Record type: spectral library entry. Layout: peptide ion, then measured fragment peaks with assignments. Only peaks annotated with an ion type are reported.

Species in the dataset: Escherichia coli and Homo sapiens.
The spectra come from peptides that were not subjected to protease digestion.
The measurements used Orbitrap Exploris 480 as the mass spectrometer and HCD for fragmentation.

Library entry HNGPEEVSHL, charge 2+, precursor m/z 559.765
110.071	100	imm. H
197.104	3	int SH-CO
207.088	8	int SH-H2O
224.115	3	a2
225.098	6	int SH
235.083	7	b2-NH3
251.151	3	y2-H2O
252.109	27	b2
269.161	20	y2
356.193	13	y3
455.266	4	y4
485.211	4	b9-H2O++
494.216	6	b9++
550.756	4	prec-H2O++
551.253	9	prec-NH3++
584.304	3	y5
664.268	7	b6
763.336	7	b7
810.401	6	y7
822.375	3	a8
832.359	16	b8-H2O
850.371	21	b8
867.421	21	y8
964.439	5	y9-NH3
981.464	18	y9
Est. probability: 99%

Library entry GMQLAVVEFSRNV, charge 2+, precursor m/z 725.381
120.081	100	imm. F
317.128	36	b3
622.334	22	y5
751.376	39	y6
850.444	64	y7
949.511	46	y8
1020.549	43	y9
1133.629	17	y10
Est. probability: 99%

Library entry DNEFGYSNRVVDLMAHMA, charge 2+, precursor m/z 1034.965
110.071	100	imm. H
136.076	3	imm. Y
181.108	9	int AH-CO
209.103	13	int AH
221.095	5	y2
230.077	9	b2
269.107	15	int HM
340.144	10	y3-H2O
358.154	38	y3
429.191	13	y4
560.232	6	y5
673.317	9	y6
698.810	10	b12++
746.843	3	b13-NH3++
755.351	9	b13++
788.342	5	y7
924.921	18	b16++
977.447	6	y17++
990.439	7	b17++
1182.516	3	b10
1281.586	10	b11
1343.644	4	y12
1396.615	36	b12
1509.692	13	b13
1563.741	5	y14
1640.743	18	b14
1683.788	21	a15
1694.756	5	b15-NH3
1711.785	61	b15
Est. probability: 99%